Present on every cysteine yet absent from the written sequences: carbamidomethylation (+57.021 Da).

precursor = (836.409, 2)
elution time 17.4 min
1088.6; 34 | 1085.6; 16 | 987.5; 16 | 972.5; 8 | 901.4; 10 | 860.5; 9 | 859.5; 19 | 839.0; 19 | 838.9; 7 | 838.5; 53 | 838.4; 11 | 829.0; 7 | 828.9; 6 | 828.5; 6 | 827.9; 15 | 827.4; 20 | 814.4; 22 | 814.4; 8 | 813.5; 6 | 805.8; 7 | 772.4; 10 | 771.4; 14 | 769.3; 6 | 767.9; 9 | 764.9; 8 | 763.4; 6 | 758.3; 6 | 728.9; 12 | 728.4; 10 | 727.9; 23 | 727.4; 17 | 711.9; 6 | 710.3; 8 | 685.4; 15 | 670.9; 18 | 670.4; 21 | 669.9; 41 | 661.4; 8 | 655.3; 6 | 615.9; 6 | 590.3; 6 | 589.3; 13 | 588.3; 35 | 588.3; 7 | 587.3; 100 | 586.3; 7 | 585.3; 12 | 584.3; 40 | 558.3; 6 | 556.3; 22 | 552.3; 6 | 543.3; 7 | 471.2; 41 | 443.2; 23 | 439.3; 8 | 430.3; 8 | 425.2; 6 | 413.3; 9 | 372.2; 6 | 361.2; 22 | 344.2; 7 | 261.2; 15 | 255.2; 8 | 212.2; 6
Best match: FADHLTESAIPEWR
Certainty: 99%
Modified residues: none; Elemental formula: C76H110N20O23; Intensity explained: 50%; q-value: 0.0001; From protein: Protein SYG1 (SYG1, P40528); Protein positions: 3-16; Measured neutral mass: 1670.803 Da; Order taken from the database: F1-A2, P11-E12, W13-R14
Annotation:
344.2 → y2-NH3
361.2 → y2
443.2 → a4
471.2 → b4
556.3 → a5
584.3 → b5
585.3 → b5 isotope
587.3 → y4
588.3 → y4 isotope
669.9 → y11^2+
685.4 → b6
727.4 → y12^2+
771.4 → y6
814.4 → b7
827.4 → prec-H2O^2+
901.4 → b8
972.5 → b9
987.5 → y8
1085.6 → b10
1088.6 → y9

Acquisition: Species sampled: Saccharomyces cerevisiae. Vacuoles isolated from stationary-phase yeast cells; label-free LC-MS/MS acquired on Orbitrap Eclipse and timsTOF Pro for cross-validation. Conditions of this sample: strain: BY4741; material: isolated vacuoles; genotype: vps35 deletion; time: stationary phase. Proteins were cut into peptides with trypsin. Low-resolution MS/MS; allow 0.5 m/z on fragment masses.